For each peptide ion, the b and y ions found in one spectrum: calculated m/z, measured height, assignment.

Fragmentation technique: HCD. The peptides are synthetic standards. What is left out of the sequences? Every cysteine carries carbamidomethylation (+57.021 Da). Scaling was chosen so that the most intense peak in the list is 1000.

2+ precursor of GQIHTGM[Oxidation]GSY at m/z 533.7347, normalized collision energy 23
'182.081': 1000 (y1)
'186.087': 270 (b2)
'269.113': 260 (y2)
'299.171': 60 (b3)
'326.135': 140 (y3)
'371.171': 60 (b7²⁺)
'399.682': 80 (b8²⁺)
'436.230': 130 (b4)
'443.198': 750 (b9²⁺)
'473.170': 30 (y4)
'505.224': 20 (y9²⁺)
'530.192': 30 (y5)
'537.278': 60 (b5)
'594.299': 40 (b6)
'631.239': 70 (y6)
'741.335': 210 (b7)
'768.298': 100 (y7)
'798.356': 210 (b8)
'881.382': 160 (y8)
'885.388': 530 (b9)

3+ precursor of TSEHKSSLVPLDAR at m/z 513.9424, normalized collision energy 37
'175.119': 90 (y1)
'189.087': 60 (b2)
'246.156': 760 (y2)
'286.164': 270 (y5²⁺)
'361.183': 150 (y3)
'379.177': 10 (b7²⁺)
'435.719': 40 (b8²⁺)
'455.188': 80 (b4)
'474.267': 180 (y4)
'571.320': 1000 (y5)
'583.283': 70 (b5)
'670.388': 30 (y6)
'757.348': 30 (b7)
'870.432': 70 (b8)
'957.536': 20 (y9)
'969.500': 30 (b9)

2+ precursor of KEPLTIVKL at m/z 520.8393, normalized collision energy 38
'132.102': 158 (y1)
'258.145': 474 (b2)
'260.197': 1000 (y2)
'359.265': 316 (y3)
'392.271': 105 (y7²⁺)
'468.282': 53 (b4)
'472.349': 105 (y4)
'569.329': 211 (b5)
'573.397': 316 (y5)
'682.413': 263 (b6)
'686.481': 105 (y6)
'781.482': 158 (b7)
'783.534': 684 (y7)
'912.576': 53 (y8)

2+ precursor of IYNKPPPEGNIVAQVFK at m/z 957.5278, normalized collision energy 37
'147.113': 400 (y1)
'277.155': 1000 (b2)
'294.181': 700 (y2)
'391.198': 290 (b3)
'393.250': 230 (y3)
'519.293': 50 (b4)
'521.308': 170 (y4)
'555.783': 80 (b10²⁺)
'592.345': 290 (y5)
'601.332': 190 (y11²⁺)
'612.325': 70 (b11²⁺)
'616.345': 340 (b5)
'649.859': 680 (y12²⁺)
'691.414': 230 (y6)
'698.385': 230 (y13²⁺)
'918.541': 50 (y8)
'975.562': 230 (y9)
'1104.605': 90 (y10)
'1110.558': 120 (b10)
'1201.658': 490 (y11)
'1298.710': 720 (y12)
'1393.747': 30 (b13)
'1395.763': 810 (y13)

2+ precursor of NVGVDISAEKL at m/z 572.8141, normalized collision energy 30
'132.102': 49 (y1)
'214.119': 1000 (b2)
'260.197': 171 (y2)
'389.239': 73 (y3)
'460.277': 73 (y4)
'547.309': 219 (y5)
'660.393': 146 (y6)
'775.420': 122 (y7)
'931.509': 439 (y9)

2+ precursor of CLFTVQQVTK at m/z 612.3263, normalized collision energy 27
'147.113': 100 (y1)
'248.160': 110 (y2)
'274.122': 510 (b2)
'347.229': 30 (y3)
'421.190': 180 (b3)
'475.287': 80 (y4)
'475.769': 40 (y8²⁺)
'522.238': 40 (b4)
'702.414': 170 (y6)
'803.462': 470 (y7)
'877.424': 20 (b7)
'950.531': 1000 (y8)
'1063.615': 40 (y9)

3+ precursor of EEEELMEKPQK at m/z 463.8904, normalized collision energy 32
'147.113': 340 (y1)
'250.663': 30 (y4²⁺)
'259.092': 480 (b2)
'275.171': 60 (y2)
'315.184': 70 (y5²⁺)
'372.224': 1000 (y3)
'380.705': 580 (y6²⁺)
'388.135': 40 (b3)
'437.247': 430 (y7²⁺)
'500.319': 420 (y4)
'501.768': 140 (y8²⁺)
'566.289': 160 (y9²⁺)
'629.362': 660 (y5)
'630.811': 40 (y10²⁺)
'760.402': 590 (y6)
'873.486': 140 (y7)
'1002.529': 30 (y8)

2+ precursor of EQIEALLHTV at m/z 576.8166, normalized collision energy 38
'110.071': 868 (Imm-H)
'118.086': 72 (y1)
'219.134': 157 (y2)
'258.108': 675 (b2)
'356.193': 1000 (y3)
'371.193': 60 (b3)
'469.277': 229 (y4)
'582.361': 145 (y5)
'653.398': 169 (y6)
'782.441': 157 (y7)
'895.525': 108 (y8)

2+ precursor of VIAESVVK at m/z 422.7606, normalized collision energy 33
'147.113': 350 (y1)
'213.160': 190 (b2)
'246.181': 350 (y2)
'284.197': 20 (b3)
'345.250': 80 (y3)
'432.282': 240 (y4)
'500.271': 40 (b5)
'561.324': 120 (y5)
'632.361': 1000 (y6)
'745.445': 220 (y7)

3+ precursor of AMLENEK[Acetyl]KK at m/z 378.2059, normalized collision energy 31
'147.113': 200 (y1)
'203.085': 170 (b2)
'223.160': 30 (y3²⁺)
'275.208': 220 (y2)
'344.703': 160 (y5²⁺)
'409.224': 290 (y6²⁺)
'445.313': 390 (y3)
'465.766': 640 (y7²⁺)
'531.287': 80 (y8²⁺)
'574.356': 210 (y4)
'688.399': 1000 (y5)
'817.441': 770 (y6)
'930.525': 120 (y7)

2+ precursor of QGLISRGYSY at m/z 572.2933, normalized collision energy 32
'182.081': 420 (y1)
'186.087': 170 (b2)
'269.113': 370 (y2)
'299.171': 240 (b3)
'423.211': 20 (y7²⁺)
'481.756': 170 (b9²⁺)
'645.299': 100 (y5)
'655.389': 20 (b6)
'712.410': 20 (b7)
'732.331': 1000 (y6)
'845.415': 690 (y7)
'875.473': 60 (b8)
'958.499': 340 (y8)
'962.505': 50 (b9)
'1015.521': 260 (y9)

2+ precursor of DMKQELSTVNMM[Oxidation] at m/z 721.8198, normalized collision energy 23
'166.053': 880 (y1)
'297.094': 830 (y2)
'375.170': 80 (b3)
'411.137': 1000 (y3)
'503.228': 70 (b4)
'510.205': 240 (y4)
'573.777': 180 (b10²⁺)
'611.253': 270 (y5)
'632.271': 260 (b5)
'639.297': 170 (b11²⁺)
'698.285': 600 (y6)
'745.355': 670 (b6)
'811.369': 150 (y7)
'832.387': 190 (b7)
'933.435': 140 (b8)
'1032.503': 380 (b9)
'1068.470': 60 (y9)
'1146.546': 320 (b10)
'1277.586': 170 (b11)

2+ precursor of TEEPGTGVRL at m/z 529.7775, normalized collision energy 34
'132.102': 10 (y1)
'231.098': 500 (b2)
'288.203': 40 (y2)
'350.211': 170 (y7²⁺)
'360.140': 70 (b3)
'387.271': 10 (y3)
'444.293': 120 (y4)
'545.341': 50 (y5)
'602.362': 170 (y6)
'699.415': 1000 (y7)
'828.457': 240 (y8)
'957.500': 10 (y9)

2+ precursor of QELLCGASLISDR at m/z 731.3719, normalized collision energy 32
'175.119': 140 (y1)
'258.108': 930 (b2)
'371.193': 330 (b3)
'484.277': 30 (b4)
'644.307': 20 (b5)
'978.467': 1000 (y9)
'1091.551': 680 (y10)
'1204.635': 300 (y11)